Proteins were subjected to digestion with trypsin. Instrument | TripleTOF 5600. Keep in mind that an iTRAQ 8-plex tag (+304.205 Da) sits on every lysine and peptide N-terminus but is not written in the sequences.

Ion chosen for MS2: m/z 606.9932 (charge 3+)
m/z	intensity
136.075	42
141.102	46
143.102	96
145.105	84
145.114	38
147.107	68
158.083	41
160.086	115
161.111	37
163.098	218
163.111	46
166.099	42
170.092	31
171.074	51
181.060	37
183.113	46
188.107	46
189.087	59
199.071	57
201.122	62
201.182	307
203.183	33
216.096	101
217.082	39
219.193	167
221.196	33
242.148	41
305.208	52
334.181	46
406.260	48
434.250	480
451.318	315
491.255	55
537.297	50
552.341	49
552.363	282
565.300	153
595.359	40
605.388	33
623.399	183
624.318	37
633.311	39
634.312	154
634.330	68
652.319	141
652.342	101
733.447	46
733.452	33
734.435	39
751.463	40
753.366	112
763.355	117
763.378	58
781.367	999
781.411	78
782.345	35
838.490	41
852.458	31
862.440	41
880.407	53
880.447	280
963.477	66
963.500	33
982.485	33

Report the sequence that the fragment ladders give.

Taking the precursor at m/z 606.9932 with its charge of 3+, we get a neutral mass of 1817.958 Da.

Series: y; read from: C-terminus; start: water plus a proton (19.018):
y1 451.318: +432.300 = K(+304.21)
y2 552.363: +101.045 = T
y3 623.399: +71.036 = A
y4 751.463: +128.064 = Q
y5 838.490: +87.027 = S
What remains between the final y ion and the whole peptide (MH+)? 980.48 = a gap that this step does not resolve

We read the b series from the N-terminus, starting from a proton (1.007):
b1 434.250: +433.243 = E with the terminal +304.21
b2 565.300: +131.050 = M
b3 652.319: +87.019 = S
b4 781.367: +129.048 = E
b5 880.447: +99.080 = V

Across the two ladders, b 880.447 to the complement of y 838.490: 101.04 = T

With a calculated mass of 1817.965 Da, EMSEVTSQATK is the matched peptide.

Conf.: confident
Ion assignments: internal-TS-H2O at 171.07, internal-VT-H2O at 183.11, internal-TS at 189.09, internal-SE-H2O at 199.07, internal-VT at 201.12, internal-SQ at 216.10, internal-SE at 217.08, a1 at 406.26, b1 at 434.25, y1 at 451.32, a2 at 537.30, y2 at 552.36, b2 at 565.30, y3-H2O at 605.39, y3 at 623.40, b3-H2O at 634.31, b3 at 652.32, y4-H2O at 733.45, y4-NH3 at 734.44, y4 at 751.46, b4-H2O at 763.36, b4 at 781.37, y5 at 838.49, b5-H2O at 862.44, b5 at 880.45, b6-H2O at 963.48